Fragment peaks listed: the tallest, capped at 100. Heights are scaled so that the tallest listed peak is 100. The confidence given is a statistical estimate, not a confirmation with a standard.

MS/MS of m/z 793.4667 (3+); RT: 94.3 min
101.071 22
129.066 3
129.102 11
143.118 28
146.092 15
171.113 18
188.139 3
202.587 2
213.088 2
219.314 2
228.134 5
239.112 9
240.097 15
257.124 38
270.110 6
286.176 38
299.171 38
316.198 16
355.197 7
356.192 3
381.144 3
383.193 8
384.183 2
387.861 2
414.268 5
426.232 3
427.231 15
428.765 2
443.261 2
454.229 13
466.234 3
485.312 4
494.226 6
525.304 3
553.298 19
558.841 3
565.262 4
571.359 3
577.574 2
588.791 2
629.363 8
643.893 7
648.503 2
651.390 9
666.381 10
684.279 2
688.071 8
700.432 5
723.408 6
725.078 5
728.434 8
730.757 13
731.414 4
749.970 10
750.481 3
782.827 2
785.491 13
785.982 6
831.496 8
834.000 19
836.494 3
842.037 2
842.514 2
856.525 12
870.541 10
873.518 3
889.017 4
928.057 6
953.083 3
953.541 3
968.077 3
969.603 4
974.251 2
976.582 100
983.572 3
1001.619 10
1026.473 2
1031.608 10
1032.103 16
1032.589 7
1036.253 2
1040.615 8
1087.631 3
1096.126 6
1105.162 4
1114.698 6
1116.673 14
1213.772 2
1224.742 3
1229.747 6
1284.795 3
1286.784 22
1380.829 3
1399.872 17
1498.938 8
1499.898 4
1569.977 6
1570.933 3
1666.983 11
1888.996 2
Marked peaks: y3 286.18, y4 414.27, y5 485.31, y7 629.36, y8 728.43, y9 856.53, y9^2+ 428.77, y10 969.60, y11 1116.67, y11^2+ 558.84, y12 1229.75, y13 1286.78, y13^2+ 643.89, y14 1399.87, y14^2+ 700.43, y15 1498.94, y15^2+ 749.97, y16 1569.98, y16^2+ 785.49, y17^2+ 842.04, y18^2+ 870.54, y19^2+ 928.06, y20^2+ 976.58, y21^2+ 1040.62, b2 171.11, b3 299.17, b4 427.23, y20-NH3^2+ 968.08, y21-H2O^2+ 1031.61, y21-NH3^2+ 1032.10, y22-NH3^2+ 1096.13, a2 143.12, internal PD 213.09, internal VQ 228.13, internal QQ 257.12, internal PDG 270.11, internal VQQ 356.19, internal PDGL 383.19, internal PDGLA 454.23, internal PDGLAV 553.30, immonium Q 101.07
Candidate: AVQQPDGLAVLGIFLKVGSAKPGL
Probability: 99%
Elemental formula: C110H184N28O30; Mass error: +2.1 ppm; Bond coverage: 19 of 23; Taxon: Homo sapiens; Neutral mass: 2377.378 Da; Stretches of unproven order: A1-V2, G18-S19, P22-L24

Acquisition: The biological source of the sample is Homo sapiens. Precursor fragmentation: HCD.